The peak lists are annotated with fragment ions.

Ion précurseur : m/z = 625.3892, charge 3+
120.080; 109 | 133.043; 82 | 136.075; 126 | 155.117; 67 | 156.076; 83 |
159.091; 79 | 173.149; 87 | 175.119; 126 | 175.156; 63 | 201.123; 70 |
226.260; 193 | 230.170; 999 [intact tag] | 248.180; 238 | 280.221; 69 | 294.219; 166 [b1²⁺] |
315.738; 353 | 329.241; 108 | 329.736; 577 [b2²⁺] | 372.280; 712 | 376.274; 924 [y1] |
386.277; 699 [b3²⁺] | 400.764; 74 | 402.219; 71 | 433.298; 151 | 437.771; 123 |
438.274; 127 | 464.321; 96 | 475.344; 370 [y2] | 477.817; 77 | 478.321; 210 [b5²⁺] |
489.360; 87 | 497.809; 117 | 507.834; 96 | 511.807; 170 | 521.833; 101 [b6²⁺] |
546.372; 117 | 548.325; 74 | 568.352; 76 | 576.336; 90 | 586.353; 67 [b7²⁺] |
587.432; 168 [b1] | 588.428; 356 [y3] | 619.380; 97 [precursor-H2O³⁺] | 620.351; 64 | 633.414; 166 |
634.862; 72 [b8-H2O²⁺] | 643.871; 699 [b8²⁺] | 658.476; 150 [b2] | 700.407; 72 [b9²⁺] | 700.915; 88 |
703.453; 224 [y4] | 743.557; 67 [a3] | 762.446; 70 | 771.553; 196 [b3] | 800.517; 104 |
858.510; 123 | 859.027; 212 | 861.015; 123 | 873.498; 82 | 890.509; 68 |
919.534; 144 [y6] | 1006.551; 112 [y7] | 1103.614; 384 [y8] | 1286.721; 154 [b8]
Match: [TMT6plex]-K[TMT6plex]ALPSSEDLVK[TMT6plex]
ID confidence: confident
Modified residues: a TMT 6/10/11-plex tag on the N-terminus, a TMT 6/10/11-plex tag on K1 and a TMT 6/10/11-plex tag on K11
Elemental formula: C76[13C]12H151N16[15N]3O24
Calculated monoisotopic mass: 1873.1493 Da
Precursor error: -1.9 ppm
Intensity explained: 57%
Bonds covered: 10 of 10
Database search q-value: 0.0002
Species: Homo sapiens
Precursor neutral mass: 1873.146 Da

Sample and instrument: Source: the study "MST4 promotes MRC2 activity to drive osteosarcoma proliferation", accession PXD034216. The sample under study is from Homo sapiens. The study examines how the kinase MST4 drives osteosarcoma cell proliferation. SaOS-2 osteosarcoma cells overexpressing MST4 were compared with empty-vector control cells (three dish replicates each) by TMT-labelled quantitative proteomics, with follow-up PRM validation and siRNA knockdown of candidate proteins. Digestion was done with trypsin. Recorded with HCD fragmentation (instrument: Orbitrap Fusion).